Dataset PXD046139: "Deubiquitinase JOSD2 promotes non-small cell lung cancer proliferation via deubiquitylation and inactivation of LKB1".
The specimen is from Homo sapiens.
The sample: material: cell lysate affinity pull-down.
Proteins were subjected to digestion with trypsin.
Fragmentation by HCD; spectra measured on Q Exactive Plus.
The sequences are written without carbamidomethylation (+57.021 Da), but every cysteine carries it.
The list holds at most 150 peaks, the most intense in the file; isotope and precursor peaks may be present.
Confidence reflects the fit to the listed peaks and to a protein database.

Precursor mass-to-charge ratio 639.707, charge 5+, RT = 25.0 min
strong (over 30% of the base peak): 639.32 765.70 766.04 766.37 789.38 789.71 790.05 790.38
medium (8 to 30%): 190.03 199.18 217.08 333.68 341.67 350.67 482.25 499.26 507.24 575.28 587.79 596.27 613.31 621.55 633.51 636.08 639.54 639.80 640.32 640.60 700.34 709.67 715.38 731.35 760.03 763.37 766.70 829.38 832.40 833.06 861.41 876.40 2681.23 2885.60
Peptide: RINDNSEAPAHLQTDFQMLHQDESNKR, highly likely
Chemical formula: C132H208N44O47S
Calculated monoisotopic mass: 3193.4959 Da
Explained intensity: 63%
Bonds covered: 7 of 26
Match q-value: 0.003
Protein match: OTU domain-containing protein 3 (OTUD3, Q5T2D3)
Protein positions: 188-214
Protein's organism: Homo sapiens
Stretches of unproven order: R1-D4, P9-A10, H11-L19, H20-R27
Peak identities: 217.08 [internal-SE] | 341.67 [b6-H2O++] | 350.67 [b6++] | 499.26 [b4] | 507.24 [y8++] | 596.27 [b5-NH3] | 613.31 [b5] | 700.34 [b6] | 709.67 [y17+++] | 765.70 [y19+++] | 766.04 [y19+++ isotope] | 766.37 [y19+++ 2nd isotope] | 789.38 [y20+++] | 789.71 [y20+++ isotope] | 790.05 [y20+++ 2nd isotope] | 790.38 [y20+++ 3rd isotope] | 829.38 [b7] | 832.40 [y21+++] | 861.41 [y22+++]